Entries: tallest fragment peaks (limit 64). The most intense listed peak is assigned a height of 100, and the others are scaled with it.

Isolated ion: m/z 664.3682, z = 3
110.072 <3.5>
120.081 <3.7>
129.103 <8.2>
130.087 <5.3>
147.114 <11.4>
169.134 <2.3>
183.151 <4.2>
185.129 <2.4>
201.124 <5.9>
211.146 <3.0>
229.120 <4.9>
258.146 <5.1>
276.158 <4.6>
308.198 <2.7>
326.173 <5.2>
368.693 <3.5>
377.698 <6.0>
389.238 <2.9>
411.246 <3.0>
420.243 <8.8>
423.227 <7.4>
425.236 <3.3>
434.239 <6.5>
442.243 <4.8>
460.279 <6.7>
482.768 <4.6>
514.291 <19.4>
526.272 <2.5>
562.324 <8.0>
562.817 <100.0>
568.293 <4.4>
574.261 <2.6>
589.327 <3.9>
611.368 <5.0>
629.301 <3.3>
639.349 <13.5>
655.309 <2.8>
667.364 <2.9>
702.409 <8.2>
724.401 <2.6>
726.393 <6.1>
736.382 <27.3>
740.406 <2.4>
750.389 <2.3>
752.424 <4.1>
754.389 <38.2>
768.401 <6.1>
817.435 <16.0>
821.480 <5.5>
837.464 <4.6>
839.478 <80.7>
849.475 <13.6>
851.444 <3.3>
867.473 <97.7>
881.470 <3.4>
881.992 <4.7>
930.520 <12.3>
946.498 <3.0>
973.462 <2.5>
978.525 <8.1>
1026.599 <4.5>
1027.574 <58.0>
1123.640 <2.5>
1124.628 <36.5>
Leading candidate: VEGRPGASLPPLDLQ(deam)ALEK - secure, 99%
Elemental formula: C88H147N23O29 | Precursor mass error: +4.6 ppm | Intensity explained: 84% | Cleavages seen: 13 of 18 | Protein match: Pyruvate carboxylase, mitochondrial (PC, P11498) | Position in protein: 974-992
Fragment ions:
* 129.10 = y1-H2O
* 130.09 = y1-NH3
* 147.11 = y1
* 183.15 = LP-CO internal
* 185.13 = AL internal
* 201.12 = a2
* 211.15 = LP internal
* 229.12 = b2
* 258.15 = a3
* 276.16 = y2
* 308.20 = LPP internal
* 326.17 = PLD internal
* 368.69 = b8-H2O++
* 377.70 = b8++
* 389.24 = y3
* 423.23 = PPLD internal
* 425.24 = b9-H2O++
* 434.24 = b9++
* 442.24 = b4
* 460.28 = y4
* 482.77 = b10++
* 514.29 = y9++
* 562.82 = y10++
* 589.33 = y5
* 702.41 = y6
* 726.39 = a8
* 736.38 = b8-H2O
* 754.39 = b8
* 817.44 = y7
* 839.48 = a9
* 849.48 = b17-H2O++
* 867.47 = b9
* 881.99 = y17++
* 930.52 = y8
* 1027.57 = y9
* 1124.63 = y10

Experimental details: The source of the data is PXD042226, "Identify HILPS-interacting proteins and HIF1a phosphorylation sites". In terms of species, the sample is from Homo sapiens. Sample conditions: material: RNA pull-down eluate; treatment: bait: biotinylated sense HILPS RNA. The protein sample was treated with trypsin for digestion. Measured on Q Exactive (HCD).